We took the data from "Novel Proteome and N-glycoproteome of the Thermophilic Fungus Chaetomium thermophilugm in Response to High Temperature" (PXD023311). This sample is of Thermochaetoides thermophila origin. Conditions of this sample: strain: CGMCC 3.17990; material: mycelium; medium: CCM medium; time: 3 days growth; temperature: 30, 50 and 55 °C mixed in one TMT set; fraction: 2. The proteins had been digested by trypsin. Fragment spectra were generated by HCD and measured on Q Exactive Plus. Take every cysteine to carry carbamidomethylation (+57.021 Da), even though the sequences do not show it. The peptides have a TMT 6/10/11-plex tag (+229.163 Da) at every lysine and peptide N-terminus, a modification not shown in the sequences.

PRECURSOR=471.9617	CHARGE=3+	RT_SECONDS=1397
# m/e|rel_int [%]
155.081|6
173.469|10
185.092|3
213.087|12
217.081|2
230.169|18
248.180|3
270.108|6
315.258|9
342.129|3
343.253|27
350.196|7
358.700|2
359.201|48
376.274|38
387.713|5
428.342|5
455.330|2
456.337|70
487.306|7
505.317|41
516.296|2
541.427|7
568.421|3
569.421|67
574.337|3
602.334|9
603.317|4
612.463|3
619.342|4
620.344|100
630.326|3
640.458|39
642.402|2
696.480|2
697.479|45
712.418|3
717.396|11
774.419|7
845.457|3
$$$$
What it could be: {"ILIAGPN(deam)EK": 0.99}
Elemental formula: C59[13C]8H114N12[15N]2O18; Calculated mass: 1412.8645 Da; Cleavages seen: 8 of 8; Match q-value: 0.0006; Protein match: L-arabinitol 4-dehydrogenase (CTHT_0073860, G0SHY8); Species: Chaetomium thermophilum; Order taken from the database: none
Peak labels: 155.081 internal GP; 185.092 internal PN(deam)-CO; 213.087 internal PN(deam); 230.169 cleaved tag; 270.108 internal GPN(deam); 315.258 a1; 342.129 internal PN(deam)E; 343.253 b1; 350.196 y4-H2O^2; 359.201 y4^2; 376.274 y1; 387.713 y5^2; 428.342 a2; 456.337 b2; 487.306 y2-H2O; 505.317 y2; 541.427 a3; 569.421 b3; 602.334 y3-H2O; 603.317 y3-NH3; 612.463 a4; 620.344 y3; 640.458 b4; 697.479 b5; 717.396 y4; 774.419 y5; 845.457 y6